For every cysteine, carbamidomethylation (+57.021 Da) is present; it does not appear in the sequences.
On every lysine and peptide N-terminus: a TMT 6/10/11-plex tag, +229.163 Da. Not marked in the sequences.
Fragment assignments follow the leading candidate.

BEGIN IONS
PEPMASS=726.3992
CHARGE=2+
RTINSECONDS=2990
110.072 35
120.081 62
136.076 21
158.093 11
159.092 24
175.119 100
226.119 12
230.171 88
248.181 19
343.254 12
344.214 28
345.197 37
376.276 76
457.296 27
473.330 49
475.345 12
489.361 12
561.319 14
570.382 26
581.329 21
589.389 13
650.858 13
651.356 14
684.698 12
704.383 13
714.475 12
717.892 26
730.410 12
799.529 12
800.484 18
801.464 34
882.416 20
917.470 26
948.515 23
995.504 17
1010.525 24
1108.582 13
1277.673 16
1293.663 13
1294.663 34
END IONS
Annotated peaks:
| m/z | ion |
|---|---|
| 175.12 | y1+ |
| 230.17 | whole tag |
| 120.08 | imm F |
| 801.46 | b5+ |
| 344.21 | b1+ |
| 457.30 | b2+ |
| 570.38 | b3+ |
| 717.89 | p-NH3++ |
| 948.52 | b6+ |
| 882.42 | y7+ |
| 995.50 | y8+ |
| 1277.67 | b9+ |
| 651.36 | y5+ |
| 1108.58 | y9+ |
| 704.38 | y6-H2O+ |
| 730.41 | b4+ |
| 158.09 | y1-NH3+ |
Best candidate: NLICAFLTDR
Confidence: secure
Cleavages seen: 7 of 9
Neutral mass: 1450.784 Da

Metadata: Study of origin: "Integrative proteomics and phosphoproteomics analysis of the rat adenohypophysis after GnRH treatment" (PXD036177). Sample species: Rattus norvegicus. Sample details: material: adenohypophysis; multiplexed conditions: negative control and GnRH (gonadorelin) treated. The digest was prepared with trypsin. The peptide ions were fragmented by HCD; the mass spectrometer was Q Exactive HF.